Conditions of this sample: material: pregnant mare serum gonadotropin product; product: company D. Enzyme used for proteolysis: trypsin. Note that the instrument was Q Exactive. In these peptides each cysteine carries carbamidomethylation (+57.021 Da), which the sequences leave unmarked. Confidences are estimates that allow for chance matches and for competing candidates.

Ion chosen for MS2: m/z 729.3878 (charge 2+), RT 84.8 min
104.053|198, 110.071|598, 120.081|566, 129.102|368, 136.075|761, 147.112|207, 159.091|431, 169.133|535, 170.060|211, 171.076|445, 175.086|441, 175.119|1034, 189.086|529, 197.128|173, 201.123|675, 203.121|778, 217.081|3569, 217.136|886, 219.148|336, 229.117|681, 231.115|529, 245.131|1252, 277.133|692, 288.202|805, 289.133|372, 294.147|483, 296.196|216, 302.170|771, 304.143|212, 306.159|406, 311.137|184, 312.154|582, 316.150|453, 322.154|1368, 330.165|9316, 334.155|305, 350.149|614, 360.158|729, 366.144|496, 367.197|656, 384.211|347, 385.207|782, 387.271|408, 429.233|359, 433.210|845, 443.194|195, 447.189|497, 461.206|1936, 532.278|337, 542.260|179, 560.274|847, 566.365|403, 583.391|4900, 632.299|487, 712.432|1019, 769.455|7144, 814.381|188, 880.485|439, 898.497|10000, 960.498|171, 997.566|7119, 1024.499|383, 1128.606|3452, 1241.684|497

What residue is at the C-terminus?
Residue: arginine (R).

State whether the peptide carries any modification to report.
No modifications to list.

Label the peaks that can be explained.
m/z 175.119: y1
m/z 288.202: y2
m/z 387.271: y3
m/z 583.391: y5
m/z 712.432: y6
m/z 769.455: y7
m/z 898.497: y8
m/z 997.566: y9
m/z 1128.606: y10
m/z 1241.684: y11
m/z 217.081: b2
m/z 330.165: b3
m/z 461.206: b4
m/z 560.274: b5
m/z 566.365: y5-17
m/z 880.485: y8-18
m/z 312.154: b3-18
m/z 443.194: b4-18
m/z 542.260: b5-18
m/z 189.086: a2
m/z 302.170: a3
m/z 433.210: a4
m/z 532.278: a5
m/z 169.133: int PV-28
m/z 197.128: int PV
m/z 201.123: int DL-28
m/z 203.121: int MV-28
m/z 217.136: int LM-28
m/z 229.117: int DL
m/z 231.115: int MV
m/z 245.131: int LM
m/z 296.196: int PVV
m/z 360.158: int DLM
m/z 104.053: M immonium

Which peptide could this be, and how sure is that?
TDLMVEGEPVVLR
P(correct): 0.99

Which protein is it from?
Interleukin-1 receptor type 2 (IL1R2, A0A9L0TQF6), residues 74 to 86.

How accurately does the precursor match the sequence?
By calculation the m/z is 729.3871, which means an error of +1.0 ppm.